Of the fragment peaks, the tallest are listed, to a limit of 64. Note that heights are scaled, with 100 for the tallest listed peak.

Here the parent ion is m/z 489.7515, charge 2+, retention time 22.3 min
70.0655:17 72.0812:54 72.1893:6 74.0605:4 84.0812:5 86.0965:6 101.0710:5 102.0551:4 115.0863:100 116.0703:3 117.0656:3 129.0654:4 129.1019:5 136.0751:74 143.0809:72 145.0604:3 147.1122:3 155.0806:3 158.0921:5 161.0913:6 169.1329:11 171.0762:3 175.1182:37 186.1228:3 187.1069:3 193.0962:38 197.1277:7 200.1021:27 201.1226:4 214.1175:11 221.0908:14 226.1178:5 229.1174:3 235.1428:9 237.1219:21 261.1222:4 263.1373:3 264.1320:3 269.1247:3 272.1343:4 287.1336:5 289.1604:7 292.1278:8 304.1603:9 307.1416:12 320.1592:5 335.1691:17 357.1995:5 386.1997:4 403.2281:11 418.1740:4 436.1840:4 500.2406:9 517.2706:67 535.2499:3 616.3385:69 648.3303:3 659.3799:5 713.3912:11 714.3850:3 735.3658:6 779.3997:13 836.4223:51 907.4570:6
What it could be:
1. AAGYVNVER [99%]
Elemental formula: C42H67N13O14; Precursor error: -4.7 ppm; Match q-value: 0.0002; From protein: Sulfopyruvate decarboxylase, beta subunit (comE, A0A0K2G7V5); Position in protein: 131-139; Protein's organism: Nitrospira moscoviensis; Measured neutral mass: 977.488 Da
Fragment matches: 72.0812 (imm. V), 101.0710 (int(AG-CO)), 102.0551 (imm. E), 115.0863 (a2), 129.0654 (int(AG)), 136.0751 (imm. Y), 143.0809 (b2), 158.0921 (y1-NH3), 175.1182 (y1), 186.1228 (int(VN-CO)), 193.0962 (int(GY-CO)), 200.1021 (b3), 201.1226 (int(VE-CO)), 214.1175 (int(VN)), 221.0908 (int(GY)), 229.1174 (int(VE)), 235.1428 (int(YV-CO)), 263.1373 (int(YV)), 287.1336 (y2-NH3), 292.1278 (int(AGY)), 304.1603 (y2), 320.1592 (int(GYV)), 386.1997 (y3-NH3), 403.2281 (y3), 500.2406 (y4-NH3), 517.2706 (y4), 616.3385 (y5), 779.3997 (y6), 836.4223 (y7), 907.4570 (y8)

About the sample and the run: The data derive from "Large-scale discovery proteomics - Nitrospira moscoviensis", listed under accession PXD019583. This one is from Nitrospira moscoviensis. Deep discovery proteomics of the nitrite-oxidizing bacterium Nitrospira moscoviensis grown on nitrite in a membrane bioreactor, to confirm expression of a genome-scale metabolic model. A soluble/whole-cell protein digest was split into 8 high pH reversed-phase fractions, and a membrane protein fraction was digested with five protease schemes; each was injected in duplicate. Sample details: run type: fraction series; strain: M-1; genome: NZ_CP011801.1; material: cells; medium: NOB mineral salts medium with nitrite; setting: membrane bioreactor, steady state; extract: soluble protein fraction, high pH reversed-phase fractionated; fraction: high pH fraction 2. Enzyme used for proteolysis: trypsin. Recorded on Q Exactive.